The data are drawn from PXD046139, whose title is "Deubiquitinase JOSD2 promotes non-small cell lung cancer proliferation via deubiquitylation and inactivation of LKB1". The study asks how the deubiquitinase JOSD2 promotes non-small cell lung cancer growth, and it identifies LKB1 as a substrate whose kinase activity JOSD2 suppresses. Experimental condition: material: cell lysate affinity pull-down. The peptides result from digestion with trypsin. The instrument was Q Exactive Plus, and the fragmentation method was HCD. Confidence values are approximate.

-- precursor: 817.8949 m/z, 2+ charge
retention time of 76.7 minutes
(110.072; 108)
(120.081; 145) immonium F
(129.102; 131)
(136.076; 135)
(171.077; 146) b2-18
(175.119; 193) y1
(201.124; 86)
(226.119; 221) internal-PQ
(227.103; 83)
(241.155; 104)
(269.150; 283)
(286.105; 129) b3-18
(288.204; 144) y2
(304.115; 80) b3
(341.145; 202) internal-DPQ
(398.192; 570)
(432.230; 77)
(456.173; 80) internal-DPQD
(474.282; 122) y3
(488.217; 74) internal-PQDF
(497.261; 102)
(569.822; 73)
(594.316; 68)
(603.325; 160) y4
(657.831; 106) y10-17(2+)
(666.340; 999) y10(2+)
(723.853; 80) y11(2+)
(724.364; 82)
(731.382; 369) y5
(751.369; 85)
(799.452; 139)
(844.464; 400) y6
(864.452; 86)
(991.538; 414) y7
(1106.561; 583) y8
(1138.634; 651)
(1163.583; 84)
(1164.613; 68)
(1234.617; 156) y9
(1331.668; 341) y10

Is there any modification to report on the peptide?
No reportable modification.

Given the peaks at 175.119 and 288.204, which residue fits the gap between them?
The residue matching the gap of 113.085 is leucine or isoleucine (L/I), residue mass 113.084.

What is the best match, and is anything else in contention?
1) STDPQDFIQEWLR [firm]